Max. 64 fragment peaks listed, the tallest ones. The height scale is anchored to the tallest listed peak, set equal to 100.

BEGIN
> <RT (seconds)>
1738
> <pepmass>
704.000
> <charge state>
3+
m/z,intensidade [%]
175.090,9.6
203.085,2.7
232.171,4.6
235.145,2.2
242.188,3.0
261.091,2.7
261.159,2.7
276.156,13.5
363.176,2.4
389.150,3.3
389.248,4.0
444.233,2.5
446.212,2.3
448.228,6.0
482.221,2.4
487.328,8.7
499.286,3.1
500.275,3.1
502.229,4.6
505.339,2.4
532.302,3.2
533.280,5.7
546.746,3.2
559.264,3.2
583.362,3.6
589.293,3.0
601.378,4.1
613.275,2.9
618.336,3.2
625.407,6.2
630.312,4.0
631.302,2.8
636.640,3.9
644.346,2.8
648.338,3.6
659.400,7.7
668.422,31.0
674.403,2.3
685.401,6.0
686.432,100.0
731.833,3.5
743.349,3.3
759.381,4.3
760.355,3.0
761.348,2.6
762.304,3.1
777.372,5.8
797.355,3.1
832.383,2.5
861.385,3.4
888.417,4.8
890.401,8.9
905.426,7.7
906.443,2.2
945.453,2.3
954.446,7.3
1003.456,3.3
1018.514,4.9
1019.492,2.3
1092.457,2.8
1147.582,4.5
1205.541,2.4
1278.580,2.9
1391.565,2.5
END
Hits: {"AMKDEEKMEIQEMQLKE": "99%"}
Mods: none
Formula: C87H148N22O32S3
Calculated mass: 2108.9792 Da
Explained intensity: 39%
Backbone bonds with an ion: 12 of 16
Order not fixed by the main ion series: A1-M2, E5-K7, K16-E17
Labelled peaks:
175.090,a2
203.085,b2
276.156,y2
389.150,int QEM
389.248,y3
444.233,y7-18^2
446.212,b4
482.221,b8^2
499.286,y4-18
500.275,y4-17
502.229,int MEIQ
546.746,b9^2
630.312,y5-18
631.302,y5-17
636.640,y15^3
648.338,y5
731.833,b12^2
759.381,y6-18
760.355,y6-17
761.348,y6-17 iso1
777.372,y6
797.355,b13^2
832.383,b7
861.385,b14^2
888.417,y7-17
890.401,y14^2
905.426,y7
906.443,y7 iso1
945.453,b8-18
954.446,y15^2
1018.514,y8
1092.457,b9
1147.582,y9
1205.541,b10
1278.580,y10

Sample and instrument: The origin of the sample is Homo sapiens. The sample: material: blood serum; clinical group: healthy; extract: endogenous peptides (below 10 kDa ultrafiltrate, C18 desalted). Digestion protocol: none (no protease). Measurements were performed with Q Exactive HF as the instrument.